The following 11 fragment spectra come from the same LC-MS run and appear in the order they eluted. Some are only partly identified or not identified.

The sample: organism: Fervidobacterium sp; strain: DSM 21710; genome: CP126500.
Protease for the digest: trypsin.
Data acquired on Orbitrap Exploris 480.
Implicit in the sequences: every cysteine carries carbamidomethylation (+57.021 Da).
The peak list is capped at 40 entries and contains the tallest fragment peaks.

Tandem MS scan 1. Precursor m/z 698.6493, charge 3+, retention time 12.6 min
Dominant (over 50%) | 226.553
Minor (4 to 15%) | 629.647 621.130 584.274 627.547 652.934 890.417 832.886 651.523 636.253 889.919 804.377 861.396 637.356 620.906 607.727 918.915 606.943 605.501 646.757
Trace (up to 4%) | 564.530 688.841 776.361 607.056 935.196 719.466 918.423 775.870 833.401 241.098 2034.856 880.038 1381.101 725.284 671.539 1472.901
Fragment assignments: nothing assigned
Ranking: unidentified

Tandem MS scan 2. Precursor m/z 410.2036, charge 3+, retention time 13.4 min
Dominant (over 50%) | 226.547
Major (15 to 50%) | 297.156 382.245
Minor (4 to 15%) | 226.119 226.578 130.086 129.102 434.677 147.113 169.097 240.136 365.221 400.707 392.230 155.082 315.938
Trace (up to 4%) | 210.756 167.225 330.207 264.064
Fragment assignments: nothing assigned
Ranking: unassigned

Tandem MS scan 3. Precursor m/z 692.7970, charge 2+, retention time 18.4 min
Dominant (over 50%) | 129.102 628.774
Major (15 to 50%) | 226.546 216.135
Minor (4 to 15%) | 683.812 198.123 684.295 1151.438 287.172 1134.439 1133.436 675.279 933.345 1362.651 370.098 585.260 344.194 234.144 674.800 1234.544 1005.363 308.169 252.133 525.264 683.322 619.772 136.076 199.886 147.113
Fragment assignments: nothing assigned
Ranking: not identified

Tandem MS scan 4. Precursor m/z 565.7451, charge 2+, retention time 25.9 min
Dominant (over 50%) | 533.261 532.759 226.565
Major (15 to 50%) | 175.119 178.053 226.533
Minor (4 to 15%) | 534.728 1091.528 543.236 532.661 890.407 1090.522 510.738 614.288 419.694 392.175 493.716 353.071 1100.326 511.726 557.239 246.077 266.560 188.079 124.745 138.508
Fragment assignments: nothing assigned
Ranking: not identified

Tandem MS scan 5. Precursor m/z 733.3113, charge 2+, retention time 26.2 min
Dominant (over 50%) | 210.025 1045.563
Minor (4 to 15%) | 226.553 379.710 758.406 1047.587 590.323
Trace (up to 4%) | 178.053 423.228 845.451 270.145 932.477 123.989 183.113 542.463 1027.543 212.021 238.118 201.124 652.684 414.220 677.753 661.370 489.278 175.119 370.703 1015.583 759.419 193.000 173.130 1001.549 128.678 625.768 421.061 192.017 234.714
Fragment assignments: nothing assigned
Ranking: no peptide assigned

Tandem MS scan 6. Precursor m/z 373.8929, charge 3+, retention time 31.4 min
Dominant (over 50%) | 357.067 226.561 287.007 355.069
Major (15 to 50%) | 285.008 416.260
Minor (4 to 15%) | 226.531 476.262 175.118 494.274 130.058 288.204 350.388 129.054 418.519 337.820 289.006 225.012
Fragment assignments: nothing assigned
Ranking: no confident match

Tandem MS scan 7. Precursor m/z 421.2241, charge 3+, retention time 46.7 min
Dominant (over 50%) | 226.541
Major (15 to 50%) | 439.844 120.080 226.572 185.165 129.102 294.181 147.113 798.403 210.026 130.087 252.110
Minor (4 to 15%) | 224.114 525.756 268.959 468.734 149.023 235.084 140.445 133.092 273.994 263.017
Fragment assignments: nothing assigned
Ranking: unknown

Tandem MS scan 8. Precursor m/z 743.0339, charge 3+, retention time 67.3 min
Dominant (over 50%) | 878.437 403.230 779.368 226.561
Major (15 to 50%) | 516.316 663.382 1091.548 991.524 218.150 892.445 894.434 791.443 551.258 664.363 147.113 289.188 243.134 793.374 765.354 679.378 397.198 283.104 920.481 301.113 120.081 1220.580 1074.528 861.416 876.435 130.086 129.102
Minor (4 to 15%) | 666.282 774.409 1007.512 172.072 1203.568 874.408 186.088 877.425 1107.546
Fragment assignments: nothing assigned
Ranking: unknown

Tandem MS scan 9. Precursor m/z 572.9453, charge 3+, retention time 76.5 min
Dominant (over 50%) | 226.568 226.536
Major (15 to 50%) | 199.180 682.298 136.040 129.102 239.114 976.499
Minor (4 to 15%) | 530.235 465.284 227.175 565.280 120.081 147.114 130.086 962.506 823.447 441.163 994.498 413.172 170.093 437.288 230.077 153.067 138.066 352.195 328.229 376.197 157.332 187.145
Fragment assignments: nothing assigned
Ranking: no confident match

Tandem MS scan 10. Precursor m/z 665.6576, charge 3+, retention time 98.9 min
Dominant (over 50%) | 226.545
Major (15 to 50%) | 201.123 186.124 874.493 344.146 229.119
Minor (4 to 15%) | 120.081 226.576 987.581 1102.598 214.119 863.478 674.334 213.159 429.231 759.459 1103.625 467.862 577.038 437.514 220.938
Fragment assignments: nothing assigned
Ranking: none found

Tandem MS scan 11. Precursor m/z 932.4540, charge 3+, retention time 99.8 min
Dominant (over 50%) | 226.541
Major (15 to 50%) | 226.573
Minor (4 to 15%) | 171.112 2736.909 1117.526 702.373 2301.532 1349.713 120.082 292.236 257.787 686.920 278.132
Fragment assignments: imm F = 120.082; b2 = 171.112; y6 = 702.373; y19++ = 1117.526
Ranking:
1. GLLYDPEGGPMWMLWYAIFGVHSR: low, 60%